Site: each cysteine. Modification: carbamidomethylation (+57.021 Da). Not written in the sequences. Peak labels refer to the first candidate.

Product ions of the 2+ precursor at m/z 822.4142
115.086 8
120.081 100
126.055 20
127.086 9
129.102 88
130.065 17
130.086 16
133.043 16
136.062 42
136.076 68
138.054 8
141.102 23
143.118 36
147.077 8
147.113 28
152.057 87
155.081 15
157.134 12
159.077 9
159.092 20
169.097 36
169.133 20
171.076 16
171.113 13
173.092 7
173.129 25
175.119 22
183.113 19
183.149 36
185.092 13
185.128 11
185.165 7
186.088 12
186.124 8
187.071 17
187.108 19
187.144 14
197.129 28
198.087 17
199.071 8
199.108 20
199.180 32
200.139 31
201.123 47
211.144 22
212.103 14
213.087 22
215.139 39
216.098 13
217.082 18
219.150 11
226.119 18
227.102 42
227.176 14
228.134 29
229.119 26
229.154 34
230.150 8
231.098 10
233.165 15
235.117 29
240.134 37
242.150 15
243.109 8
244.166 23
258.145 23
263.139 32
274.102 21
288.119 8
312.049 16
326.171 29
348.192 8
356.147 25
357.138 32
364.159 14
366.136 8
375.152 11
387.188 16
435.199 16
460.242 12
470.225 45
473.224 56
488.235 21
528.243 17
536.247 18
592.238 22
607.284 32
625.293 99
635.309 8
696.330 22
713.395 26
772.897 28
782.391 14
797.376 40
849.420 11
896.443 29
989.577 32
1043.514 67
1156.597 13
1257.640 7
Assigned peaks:
* 528.243 = y5
* 625.293 = y6 +P
* 696.330 = y7 +A
* 797.376 = y8 +T
* 896.443 = y9 +V
* 1043.514 = y10 +F
* 1156.597 = y11 +I
* 1257.640 = y12 +T
* 201.123 = b2 +IS
* 258.145 = b3 +G
* 387.188 = b4 +E
* 488.235 = b5 +T
* 173.092 = y2-18
* 607.284 = y6-18
* 183.113 = b2-18
* 240.134 = b3-18
* 470.225 = b5-18
* 173.129 = a2
* 230.150 = a3
* 460.242 = a5
* 274.102 = int SGE
* 288.119 = int GET
* 348.192 = int FVT
* 364.159 = int PHE
* 375.152 = int SGET
* 435.199 = int APHE
* 536.247 = int PHEAT
* 120.081 = imm. F
Top hit: ISGETIFVTAPHEATA - 0.99
Mods: none
Formula: C73H114N18O25
Intensity explained: 32%
Cleavages seen: 10 of 15
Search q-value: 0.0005
Neutral mass: 1642.814 Da

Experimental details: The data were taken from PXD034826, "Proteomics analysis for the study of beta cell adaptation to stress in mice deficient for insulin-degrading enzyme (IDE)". The sample is from Mus musculus. The sample: strain: NOD; material: pancreatic islets. The proteins were cleaved with trypsin. Data acquired on timsTOF. Fragments with a clear isotope pattern were recalculated as singly charged ions.